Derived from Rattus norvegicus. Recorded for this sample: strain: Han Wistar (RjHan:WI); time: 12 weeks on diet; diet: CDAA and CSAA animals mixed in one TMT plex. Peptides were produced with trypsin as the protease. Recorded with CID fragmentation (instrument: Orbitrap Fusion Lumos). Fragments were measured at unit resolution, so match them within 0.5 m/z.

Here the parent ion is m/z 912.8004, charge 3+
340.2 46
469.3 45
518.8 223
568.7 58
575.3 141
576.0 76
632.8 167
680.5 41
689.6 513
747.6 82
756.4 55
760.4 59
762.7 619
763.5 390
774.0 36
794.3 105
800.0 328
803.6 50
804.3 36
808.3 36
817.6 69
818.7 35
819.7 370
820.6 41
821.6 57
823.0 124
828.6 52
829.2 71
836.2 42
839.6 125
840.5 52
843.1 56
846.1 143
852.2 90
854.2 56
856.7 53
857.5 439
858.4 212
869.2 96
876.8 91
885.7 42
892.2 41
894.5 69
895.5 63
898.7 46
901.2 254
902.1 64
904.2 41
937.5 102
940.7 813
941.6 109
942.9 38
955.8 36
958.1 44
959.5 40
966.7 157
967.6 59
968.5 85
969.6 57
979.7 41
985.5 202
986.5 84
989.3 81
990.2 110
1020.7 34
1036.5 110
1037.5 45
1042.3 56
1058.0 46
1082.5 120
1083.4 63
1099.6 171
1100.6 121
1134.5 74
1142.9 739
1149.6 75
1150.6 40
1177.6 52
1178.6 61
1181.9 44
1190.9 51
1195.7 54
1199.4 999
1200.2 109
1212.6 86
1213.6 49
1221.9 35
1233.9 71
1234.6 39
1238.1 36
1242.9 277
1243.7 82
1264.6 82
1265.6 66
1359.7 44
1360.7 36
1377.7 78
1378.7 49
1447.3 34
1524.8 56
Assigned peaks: 340.2 is y3 | 760.4 is y7 | 857.5 is y8 | 985.5 is y9 | 1099.6 is y10 | 1212.6 is y11 | 680.5 is y12^2 | 794.3 is y14^2 | 808.3 is b5 | 937.5 is b6 | 1036.5 is b7 | 518.8 is b7^2 | 1149.6 is b8 | 575.3 is b8^2 | 1264.6 is b9 | 632.8 is b9^2 | 1377.7 is b10 | 689.6 is b10^2 | 1524.8 is b11 | 762.7 is b11^2 | 819.7 is b12^2 | 876.8 is b13^2 | 940.7 is b14^2 | 989.3 is b15^2 | 1142.9 is b18^2 | 1199.4 is b19^2 | 1242.9 is b20^2 | 968.5 is y9-NH3 | 1082.5 is y10-NH3 | 858.4 is y8 M+1 | 969.6 is y9-NH3 M+1 | 986.5 is y9 M+1 | 1037.5 is b7 M+1 | 1083.4 is y10-NH3 M+1 | 1100.6 is y10 M+1 | 1150.6 is b8 M+1 | 1213.6 is y11 M+1 | 1265.6 is b9 M+1 | 1378.7 is b10 M+1
Best match: (+229.16)-ISSC(+57.02)MEVLDLFLNQPHAVLSSF
Confidence in the match: 0.99
Next best: none
Mods: a TMT 6/10/11-plex tag on the N-terminus and carbamidomethylation on C4 | Molecular formula: C120[13C]4H195N28[15N]O36S2 | Calculated monoisotopic mass: 2735.3866 Da | Precursor error: -2.6 ppm | Matched intensity: 63% | Bonds covered: 14 of 21 | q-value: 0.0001 | Protein's organism: Rattus norvegicus | Observed mass: 2735.379 Da | Termini: one end was not made by the enzyme | Order not fixed by the main ion series: I1-M5, H16-V18, S21-F22